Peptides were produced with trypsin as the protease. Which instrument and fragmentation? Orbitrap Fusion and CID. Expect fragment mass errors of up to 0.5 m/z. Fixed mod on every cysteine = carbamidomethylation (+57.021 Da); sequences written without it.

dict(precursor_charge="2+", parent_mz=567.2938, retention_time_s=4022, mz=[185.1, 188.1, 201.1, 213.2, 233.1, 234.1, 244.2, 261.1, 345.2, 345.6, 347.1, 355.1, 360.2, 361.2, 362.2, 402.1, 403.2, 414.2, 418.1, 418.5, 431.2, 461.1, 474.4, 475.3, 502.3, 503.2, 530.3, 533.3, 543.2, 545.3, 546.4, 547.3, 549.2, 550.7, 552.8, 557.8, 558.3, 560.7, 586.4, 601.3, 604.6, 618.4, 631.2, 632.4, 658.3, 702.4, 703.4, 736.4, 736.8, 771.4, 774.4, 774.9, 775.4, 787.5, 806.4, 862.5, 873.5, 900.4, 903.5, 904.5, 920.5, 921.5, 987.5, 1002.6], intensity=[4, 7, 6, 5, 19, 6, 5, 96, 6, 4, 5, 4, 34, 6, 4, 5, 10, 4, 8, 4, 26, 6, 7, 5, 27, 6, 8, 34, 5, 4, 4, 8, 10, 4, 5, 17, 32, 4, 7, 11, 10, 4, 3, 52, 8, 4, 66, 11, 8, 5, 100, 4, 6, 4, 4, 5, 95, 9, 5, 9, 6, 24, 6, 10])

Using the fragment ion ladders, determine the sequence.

At charge 2+, a precursor m/z of 567.2938 gives a neutral mass of 1132.573 Da.

y ions, from the C-terminus, starting at water plus a proton (19.018):
y2 234.1: +215.1 = possibly K/Q + S, or N + T
y3 347.1: +113.0 = L/I
y4 418.1: +71.0 = A
y5 533.3: +115.2 = D
y6 632.4: +99.1 = V
y7 703.4: +71.0 = A
y8 774.4: +71.0 = A
y9 873.5: +99.1 = V
y10 1002.6: +129.1 = E
From the final y ion to the full peptide (MH+): 131.0 = M

b series, read from the N-terminus, beginning at a proton (1.007):
b2 261.1: +260.1 = possibly E + M, or F + L/I, or L/I + M(+15.99), or P + Y
b3 360.2: +99.1 = V
b4 431.2: +71.0 = A
b5 502.3: +71.1 = A
b6 601.3: +99.0 = V
b? 787.5: +186.2 = possibly W, or A + D, or E + G, or S + V
b? 900.4: +112.9 = L/I
b? 987.5: +87.1 = S
Remaining mass between the last b ion and MH+ - H2O: 128.1 = K/Q

The match is MEVAAVDALSK (calculated mass 1132.580 Da). The ladders do not distinguish L from I or K from Q.

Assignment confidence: 99%
Matched peaks: 774.4 -> y8+, 261.1 -> b2+, 873.5 -> y9+, 703.4 -> y7+, 632.4 -> y6+, 360.2 -> b3+, 533.3 -> y5+, 558.3 -> precursor-H2O++, 502.3 -> b5+, 431.2 -> b4+, 233.1 -> a2+, 601.3 -> b6+, 403.2 -> a4+, 1002.6 -> y10+, 900.4 -> b9+, 418.1 -> y4+, 503.2 -> b5+ iso1, 987.5 -> b10+, 361.2 -> b3+ iso1, 234.1 -> y2+, 347.1 -> y3+, 787.5 -> b8+